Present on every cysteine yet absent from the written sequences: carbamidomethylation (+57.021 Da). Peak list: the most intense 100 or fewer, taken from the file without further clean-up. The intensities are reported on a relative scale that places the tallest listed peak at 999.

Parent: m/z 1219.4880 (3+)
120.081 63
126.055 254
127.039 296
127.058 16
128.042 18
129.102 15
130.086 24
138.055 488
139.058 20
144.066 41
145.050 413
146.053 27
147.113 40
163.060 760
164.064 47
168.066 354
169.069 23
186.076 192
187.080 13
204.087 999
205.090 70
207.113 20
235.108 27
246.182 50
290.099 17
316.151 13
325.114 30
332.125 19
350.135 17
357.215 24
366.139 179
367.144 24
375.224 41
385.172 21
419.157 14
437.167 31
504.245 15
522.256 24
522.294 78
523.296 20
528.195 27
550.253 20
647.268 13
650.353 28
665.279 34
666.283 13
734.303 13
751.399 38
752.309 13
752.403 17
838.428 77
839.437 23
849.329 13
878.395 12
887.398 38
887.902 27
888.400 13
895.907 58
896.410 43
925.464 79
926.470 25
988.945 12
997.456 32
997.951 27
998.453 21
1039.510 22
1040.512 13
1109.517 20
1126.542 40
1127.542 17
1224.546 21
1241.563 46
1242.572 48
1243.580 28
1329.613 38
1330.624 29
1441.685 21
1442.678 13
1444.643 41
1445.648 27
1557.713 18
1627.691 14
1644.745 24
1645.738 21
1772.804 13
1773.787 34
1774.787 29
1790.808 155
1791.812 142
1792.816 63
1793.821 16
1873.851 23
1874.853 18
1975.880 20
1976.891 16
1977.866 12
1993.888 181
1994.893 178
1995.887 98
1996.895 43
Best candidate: FSDSLDSN(+1864.63)SSTQFEVK selected as M+1, 90%
PTMs: an N-glycan of composition HexNAc2Hex9 on N8; Chemical formula: C146H231N21O86; Monoisotopic mass: 3654.4348 Da; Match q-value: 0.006; Neutral mass: 3655.442 Da (M+1 peak); Residues whose order the peaks leave open: F1-S2
Fragment matches: 120.081 (imm(F)), 129.102 (y1-H2O), 130.086 (y1-NH3), 138.055 (HexNAc fragment), 139.058 (HexNAc fragment isotope), 144.066 (HexNAc fragment), 147.113 (y1), 168.066 (HexNAc-2H2O), 169.069 (HexNAc-2H2O isotope), 186.076 (HexNAc-H2O), 187.080 (HexNAc-H2O isotope), 204.087 (HexNAc), 205.090 (HexNAc isotope), 207.113 (a2), 235.108 (b2), 246.182 (y2), 290.099 (int. SDS), 316.151 (int. DSL), 332.125 (b3-H2O), 350.135 (b3), 357.215 (y3-H2O), 366.139 (HexHexNAc), 367.144 (HexHexNAc isotope), 375.224 (y3), 419.157 (b4-H2O), 437.167 (b4), 504.245 (int. QFEV), 522.256 (a5), 522.294 (y4), 523.296 (y4 isotope), 528.195 (Hex2HexNAc), 550.253 (b5), 647.268 (b6-H2O), 650.353 (y5), 665.279 (b6), 666.283 (b6 isotope), 734.303 (b7-H2O), 751.399 (y6), 752.309 (b7), 752.403 (y6 isotope), 838.428 (y7), 839.437 (y7 isotope), 849.329 (b8-NH3), 895.907 (Y0 2+), 896.410 (Y0 2+ isotope), 925.464 (y8), 926.470 (y8 isotope), 997.456 (Y1 2+), 997.951 (Y1 2+ isotope), 998.453 (Y1 2+ 2nd isotope), 1039.510 (y9), 1040.512 (y9 isotope), 1109.517 (y10-NH3), 1126.542 (y10), 1127.542 (y10 isotope), 1224.546 (y11-NH3), 1241.563 (y11), 1242.572 (y11 isotope), 1243.580 (y11 2nd isotope), 1441.685 (y13), 1442.678 (y13 isotope), 1627.691 (b15-NH3), 1790.808 (Y0), 1791.812 (Y0 isotope), 1792.816 (Y0 2nd isotope), 1793.821 (Y0 3rd isotope), 1993.888 (Y1), 1994.893 (Y1 isotope), 1995.887 (Y1 2nd isotope), 1996.895 (Y1 3rd isotope)

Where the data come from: Cleaved with trypsin. Mass spectrometer used: Q Exactive.